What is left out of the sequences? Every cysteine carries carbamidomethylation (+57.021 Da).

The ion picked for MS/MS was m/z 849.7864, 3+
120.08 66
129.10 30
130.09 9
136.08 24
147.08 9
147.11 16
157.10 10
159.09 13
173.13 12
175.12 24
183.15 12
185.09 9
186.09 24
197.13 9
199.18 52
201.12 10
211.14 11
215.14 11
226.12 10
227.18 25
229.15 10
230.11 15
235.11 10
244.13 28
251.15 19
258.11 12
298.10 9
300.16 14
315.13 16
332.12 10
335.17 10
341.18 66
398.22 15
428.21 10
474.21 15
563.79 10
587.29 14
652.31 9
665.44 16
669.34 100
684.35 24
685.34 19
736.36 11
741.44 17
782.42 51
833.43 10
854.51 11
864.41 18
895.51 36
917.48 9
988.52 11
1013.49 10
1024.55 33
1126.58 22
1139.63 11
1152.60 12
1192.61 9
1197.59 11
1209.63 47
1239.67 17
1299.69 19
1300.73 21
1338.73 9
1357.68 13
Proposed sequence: IIANQVEKDDLVGQEILPFSYR
Estimated probability: 90%
Also possible: none found
Explained intensity: 57%
Bond coverage: 9 of 21
From protein: Uncharacterized protein (SEUCBS140593_005698, A0ABP0BZJ7)
Precursor neutral mass: 2546.337 Da
Fragment matches:
- imm(F), 120.08
- int VG-CO, 129.10
- imm(Y), 136.08
- int VG, 157.10
- y1, 175.12
- int LP-CO, 183.15
- int AN, 186.09
- a2, 199.18
- int LP, 211.14
- b2, 227.18
- int QE-CO, 230.11
- int FS, 235.11
- int KD, 244.13
- int QE, 258.11
- int GQE, 315.13
- y5^2, 335.17
- int GQEI, 428.21
- b10^2, 563.79
- y5-NH3, 652.31
- y5, 669.34
- y6, 782.42
- y7, 895.51
- y8, 1024.55
- b10, 1126.58
- y10, 1209.63
- b11, 1239.67
- b12, 1338.73

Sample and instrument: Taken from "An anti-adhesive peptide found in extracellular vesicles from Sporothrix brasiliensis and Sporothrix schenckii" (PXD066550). Organism of origin: Sporothrix sp. The sample was digested using trypsin. Mass spectrometer Orbitrap Exploris 480, fragmentation HCD.